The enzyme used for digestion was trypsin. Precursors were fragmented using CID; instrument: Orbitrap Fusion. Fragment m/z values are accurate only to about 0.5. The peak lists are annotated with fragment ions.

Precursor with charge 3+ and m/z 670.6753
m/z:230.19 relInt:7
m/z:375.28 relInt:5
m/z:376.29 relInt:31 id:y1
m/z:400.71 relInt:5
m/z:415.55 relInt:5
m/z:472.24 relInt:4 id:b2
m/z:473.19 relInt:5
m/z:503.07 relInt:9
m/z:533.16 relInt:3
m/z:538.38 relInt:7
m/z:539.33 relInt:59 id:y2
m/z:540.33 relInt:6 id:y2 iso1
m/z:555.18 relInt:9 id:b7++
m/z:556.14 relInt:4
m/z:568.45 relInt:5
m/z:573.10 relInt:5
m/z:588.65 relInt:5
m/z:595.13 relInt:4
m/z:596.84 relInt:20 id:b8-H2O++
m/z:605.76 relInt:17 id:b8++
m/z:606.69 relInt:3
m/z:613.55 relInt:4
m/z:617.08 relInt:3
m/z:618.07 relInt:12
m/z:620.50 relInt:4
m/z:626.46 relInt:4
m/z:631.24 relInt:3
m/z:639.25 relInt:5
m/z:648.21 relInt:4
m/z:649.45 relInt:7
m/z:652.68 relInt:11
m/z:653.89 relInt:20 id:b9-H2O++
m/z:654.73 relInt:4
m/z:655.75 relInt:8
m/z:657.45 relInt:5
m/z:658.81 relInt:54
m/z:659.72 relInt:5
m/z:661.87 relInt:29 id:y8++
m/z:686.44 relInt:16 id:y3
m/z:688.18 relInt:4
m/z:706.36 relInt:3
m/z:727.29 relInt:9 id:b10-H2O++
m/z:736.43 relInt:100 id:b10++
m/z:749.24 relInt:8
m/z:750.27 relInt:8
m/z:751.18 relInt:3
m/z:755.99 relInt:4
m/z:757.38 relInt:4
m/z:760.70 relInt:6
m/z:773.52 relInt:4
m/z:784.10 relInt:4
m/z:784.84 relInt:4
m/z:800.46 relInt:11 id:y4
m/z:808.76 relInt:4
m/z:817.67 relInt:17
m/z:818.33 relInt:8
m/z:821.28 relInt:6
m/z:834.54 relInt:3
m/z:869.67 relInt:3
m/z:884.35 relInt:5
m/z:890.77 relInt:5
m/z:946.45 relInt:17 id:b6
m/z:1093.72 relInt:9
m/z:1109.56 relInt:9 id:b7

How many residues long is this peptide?
It contains 12 residues.

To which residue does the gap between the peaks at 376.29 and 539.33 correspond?
Between the peaks lies a gap of 163.04, matching tyrosine (Y), for which the residue mass is 163.06.

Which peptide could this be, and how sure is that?
(tmt)-EITDEEYTNFYK(tmt)
Assignment confidence: 0.99

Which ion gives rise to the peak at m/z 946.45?
At m/z 946.45: b6, corresponding to the first 6 residues (EITDEE), charge 1+.

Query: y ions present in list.
y1, y2, y3, y4 and y8.